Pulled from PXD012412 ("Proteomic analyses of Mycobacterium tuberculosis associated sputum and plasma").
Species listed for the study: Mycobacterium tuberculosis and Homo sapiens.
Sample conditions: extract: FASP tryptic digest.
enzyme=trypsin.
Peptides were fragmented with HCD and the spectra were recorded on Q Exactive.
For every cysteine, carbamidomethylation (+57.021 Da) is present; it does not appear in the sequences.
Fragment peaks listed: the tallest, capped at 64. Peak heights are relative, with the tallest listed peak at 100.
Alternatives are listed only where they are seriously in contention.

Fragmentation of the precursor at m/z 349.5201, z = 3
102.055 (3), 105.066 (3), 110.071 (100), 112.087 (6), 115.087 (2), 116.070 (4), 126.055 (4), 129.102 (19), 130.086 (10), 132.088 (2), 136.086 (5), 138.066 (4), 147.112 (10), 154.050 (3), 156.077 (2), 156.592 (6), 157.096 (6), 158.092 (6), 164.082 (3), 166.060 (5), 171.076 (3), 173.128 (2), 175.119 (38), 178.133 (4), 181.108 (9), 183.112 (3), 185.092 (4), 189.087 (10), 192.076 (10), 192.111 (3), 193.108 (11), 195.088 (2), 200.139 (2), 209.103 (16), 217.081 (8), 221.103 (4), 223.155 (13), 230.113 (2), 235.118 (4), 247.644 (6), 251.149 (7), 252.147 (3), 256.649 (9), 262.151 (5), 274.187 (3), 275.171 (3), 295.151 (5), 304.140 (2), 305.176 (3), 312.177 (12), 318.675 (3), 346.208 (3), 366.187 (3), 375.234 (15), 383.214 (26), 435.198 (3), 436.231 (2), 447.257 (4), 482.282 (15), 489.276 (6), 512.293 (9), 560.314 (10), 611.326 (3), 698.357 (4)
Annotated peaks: 175.119 (y1 +R) | 312.177 (y2 +H) | 156.592 (y2^2) | 482.282 (y4 +LG) | 185.092 (b2 +SP) | 158.092 (y1-NH3) | 295.151 (y2-NH3) | 304.140 (b3-H2O) | 157.096 (a2) | 110.071 (Imm-H) | 112.087 (Imm-R-NH3)
Hits:
1. SPHKDLGHR: 0.55
Neutral mass: 1045.538 Da